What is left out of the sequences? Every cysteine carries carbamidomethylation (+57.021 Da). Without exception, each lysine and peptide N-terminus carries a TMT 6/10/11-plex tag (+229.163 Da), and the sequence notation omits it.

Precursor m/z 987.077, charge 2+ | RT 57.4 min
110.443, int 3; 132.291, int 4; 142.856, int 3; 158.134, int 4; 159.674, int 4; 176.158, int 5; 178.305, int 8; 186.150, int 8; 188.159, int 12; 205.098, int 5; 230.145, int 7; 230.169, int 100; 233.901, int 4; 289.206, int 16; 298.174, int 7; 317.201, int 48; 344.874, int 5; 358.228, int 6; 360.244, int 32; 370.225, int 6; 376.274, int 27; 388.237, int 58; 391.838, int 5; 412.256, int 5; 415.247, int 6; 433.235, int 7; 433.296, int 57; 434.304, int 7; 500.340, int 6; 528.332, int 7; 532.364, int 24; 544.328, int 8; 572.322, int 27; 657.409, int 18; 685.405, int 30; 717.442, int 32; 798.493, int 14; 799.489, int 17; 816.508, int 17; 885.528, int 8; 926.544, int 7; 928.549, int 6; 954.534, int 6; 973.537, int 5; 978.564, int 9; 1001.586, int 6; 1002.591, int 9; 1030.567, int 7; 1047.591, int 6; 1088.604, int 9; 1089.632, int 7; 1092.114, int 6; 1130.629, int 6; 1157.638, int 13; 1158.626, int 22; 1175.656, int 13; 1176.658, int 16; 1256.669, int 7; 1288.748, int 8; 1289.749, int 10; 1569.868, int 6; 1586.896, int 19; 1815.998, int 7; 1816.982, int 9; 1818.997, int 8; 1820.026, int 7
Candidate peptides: {"SAPSILSSGQVGQVGK": "99%"}
Modified residues: only the fixed ones | Calculated monoisotopic mass: 1972.1359 Da | Intensity explained: 72% | Bonds covered: 12 of 15 | Taxon: Mus musculus | Precursor neutral mass: 1972.139 Da | Stretches of unproven order: P3-S4, G9-Q10, G12-Q13
Assignments: 376.274 -> y1, 433.296 -> y2, 532.364 -> y3, 717.442 -> y5, 816.508 -> y6, 1001.586 -> y8, 1175.656 -> y10, 1288.748 -> y11, 317.201 -> b1, 388.237 -> b2, 572.322 -> b4, 685.405 -> b5, 798.493 -> b6, 885.528 -> b7, 1157.638 -> b10, 799.489 -> y6-NH3, 1158.626 -> y10-NH3, 370.225 -> b2-H2O, 954.534 -> b8-H2O, 289.206 -> a1, 360.244 -> a2, 544.328 -> a4, 657.409 -> a5, 978.564 -> parent-NH3^2, 298.174 -> internal PSI, 230.169 -> cleaved tag, 1176.658 -> y10 iso1, 1289.749 -> y11 iso1

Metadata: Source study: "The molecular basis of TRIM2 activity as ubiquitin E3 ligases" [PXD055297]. The study covers Homo sapiens and Mus musculus. Conditions of this sample: method: TMT isobaric labelling, high pH reversed-phase fractionation, nanoLC-MS/MS DDA; fraction: fraction 3. The proteins were cleaved with trypsin. The data were collected using HCD fragmentation.